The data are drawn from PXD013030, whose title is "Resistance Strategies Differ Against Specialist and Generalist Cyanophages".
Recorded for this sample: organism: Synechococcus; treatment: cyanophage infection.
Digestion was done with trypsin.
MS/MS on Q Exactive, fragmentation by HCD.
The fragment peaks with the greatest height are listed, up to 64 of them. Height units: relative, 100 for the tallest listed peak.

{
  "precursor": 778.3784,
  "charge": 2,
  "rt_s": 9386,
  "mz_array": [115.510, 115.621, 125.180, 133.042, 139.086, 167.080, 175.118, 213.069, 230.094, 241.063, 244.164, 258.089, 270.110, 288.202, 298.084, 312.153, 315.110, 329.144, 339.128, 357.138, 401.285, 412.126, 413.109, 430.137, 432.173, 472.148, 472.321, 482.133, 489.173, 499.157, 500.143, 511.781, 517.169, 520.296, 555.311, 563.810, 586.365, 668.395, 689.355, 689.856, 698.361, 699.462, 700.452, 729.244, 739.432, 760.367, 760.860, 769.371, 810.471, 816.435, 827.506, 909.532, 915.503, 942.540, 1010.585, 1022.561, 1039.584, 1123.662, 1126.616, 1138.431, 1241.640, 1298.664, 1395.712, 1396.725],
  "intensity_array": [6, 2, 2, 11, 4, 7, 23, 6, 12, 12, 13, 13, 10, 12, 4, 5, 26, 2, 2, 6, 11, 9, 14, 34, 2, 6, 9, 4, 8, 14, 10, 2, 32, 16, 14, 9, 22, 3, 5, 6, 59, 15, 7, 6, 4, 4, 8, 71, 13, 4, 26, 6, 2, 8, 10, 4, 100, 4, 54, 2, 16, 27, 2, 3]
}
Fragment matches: 175.118 = y1 +R | 288.202 = y2 +I | 401.285 = y3 +L | 472.321 = y4 +A | 586.365 = y5 +N | 827.506 = y7 +QL | 942.540 = y8 +D | 1039.584 = y9 +P | 520.296 = y9++ | 1126.616 = y10 +S | 563.810 = y10++ | 1241.640 = y11 +D | 1298.664 = y12 +G | 1395.712 = y13 +P | 698.361 = y13++ | 258.089 = b2 +C(cam)P | 315.110 = b3 +G | 430.137 = b4 +D | 517.169 = b5 +S | 729.244 = b7 +PD | 810.471 = y7-NH3 | 1022.561 = y9-NH3 | 511.781 = y9-NH3++ | 689.355 = y13-H2O++ | 412.126 = b4-H2O | 499.157 = b5-H2O | 1138.431 = b11-NH3 | 133.042 = a1 | 230.094 = a2 | 489.173 = a5 | 769.371 = precursor-H2O++ | 357.138 = int PGDS | 689.856 = y13-H2O++ isotope | 1396.725 = y13 isotope
Proposed peptides: {"C(cam)PGDSPDQLNALIR": "near certain"}
Chemical formula: C64H106N20O23S; Intensity explained: 78%; Backbone bonds with an ion: 12 of 13; Observed mass: 1554.742 Da; Stretches of unproven order: Q8-L9
Likely interfering peptide: STGADLTVAALPVDPK [z=2] - 244.164 = y2 | 432.173 = b5 | 555.311 = y5 | 668.395 = y6 | 739.432 = y7 | 909.532 = y9 | 1010.585 = y10 | 1123.662 = y11